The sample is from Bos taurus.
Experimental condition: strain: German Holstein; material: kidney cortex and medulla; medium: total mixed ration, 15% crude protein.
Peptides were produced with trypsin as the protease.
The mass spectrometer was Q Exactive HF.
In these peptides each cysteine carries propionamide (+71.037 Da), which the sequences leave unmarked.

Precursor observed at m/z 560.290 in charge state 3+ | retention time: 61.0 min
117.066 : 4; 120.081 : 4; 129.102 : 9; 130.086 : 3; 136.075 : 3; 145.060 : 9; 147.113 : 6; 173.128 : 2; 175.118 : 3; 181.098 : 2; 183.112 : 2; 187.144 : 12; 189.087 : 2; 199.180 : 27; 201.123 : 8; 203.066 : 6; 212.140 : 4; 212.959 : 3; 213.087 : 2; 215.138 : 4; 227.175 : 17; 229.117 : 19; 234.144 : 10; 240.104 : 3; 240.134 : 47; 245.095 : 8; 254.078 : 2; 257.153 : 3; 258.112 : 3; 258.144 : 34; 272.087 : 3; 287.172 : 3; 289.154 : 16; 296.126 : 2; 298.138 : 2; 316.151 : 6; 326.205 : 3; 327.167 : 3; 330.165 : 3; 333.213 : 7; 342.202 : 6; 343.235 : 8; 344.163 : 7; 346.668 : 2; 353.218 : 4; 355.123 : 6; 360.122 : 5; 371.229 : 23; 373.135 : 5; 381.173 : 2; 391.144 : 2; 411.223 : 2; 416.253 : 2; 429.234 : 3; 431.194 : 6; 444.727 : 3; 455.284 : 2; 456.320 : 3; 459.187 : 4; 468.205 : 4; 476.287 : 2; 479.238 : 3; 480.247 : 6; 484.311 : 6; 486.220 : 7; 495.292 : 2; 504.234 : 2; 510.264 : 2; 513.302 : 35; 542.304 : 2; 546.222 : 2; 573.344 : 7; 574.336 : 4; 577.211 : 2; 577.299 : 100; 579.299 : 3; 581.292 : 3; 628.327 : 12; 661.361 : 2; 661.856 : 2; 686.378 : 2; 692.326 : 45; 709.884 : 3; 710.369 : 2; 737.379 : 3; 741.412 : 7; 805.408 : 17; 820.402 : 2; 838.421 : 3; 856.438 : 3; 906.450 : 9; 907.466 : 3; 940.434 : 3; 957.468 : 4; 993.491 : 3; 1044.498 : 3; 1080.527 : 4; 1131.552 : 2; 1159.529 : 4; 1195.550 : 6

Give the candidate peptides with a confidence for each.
{"GSLLIDSSTIDPM[Oxidation]VSK": 0.99}

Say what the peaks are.
117.066 a2, 129.102 y1-H2O, 130.086 y1-NH3, 145.060 b2, 147.113 y1, 173.128 SL-CO internal, 183.112 SL-H2O internal, 187.144 TI-CO internal, 189.087 ST internal, 199.180 LL-CO internal, 201.123 SL internal, 203.066 DS internal, 213.087 DP internal, 215.138 TI internal, 227.175 LL internal, 229.117 ID internal, 234.144 y2, 240.134 b3-H2O, 245.095 PM[Oxidation] internal, 257.153 y5-CH4SO 2+, 258.144 b3, 289.154 y5 2+, 298.138 IDS-H2O internal, 316.151 IDS internal, 330.165 TID internal, 333.213 y3, 342.202 LID internal, 343.235 a4, 344.163 PM[Oxidation]V internal, 346.668 y6 2+, 353.218 b4-H2O, 360.122 DPM[Oxidation] internal, 371.229 b4, 391.144 DSST internal, 416.253 y4-CH4SO, 429.234 LIDS internal, 431.194 PM[Oxidation]VS internal, 444.727 y8-H2O 2+, 455.284 LLID internal, 456.320 a5, 459.187 DPM[Oxidation]V internal, 480.247 y4, 484.311 b5, 513.302 y5-CH4SO, 577.299 y5, 628.327 y6-CH4SO, 686.378 b7, 692.326 y6, 741.412 y7-CH4SO, 805.408 y7, 856.438 b9-H2O, 906.450 y8, 993.491 y9, 1080.527 y10, 1131.552 y11-CH4SO, 1195.550 y11

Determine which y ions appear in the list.
y1, y2, y3, y4, y5, y6, y7, y8, y9, y10 and y11.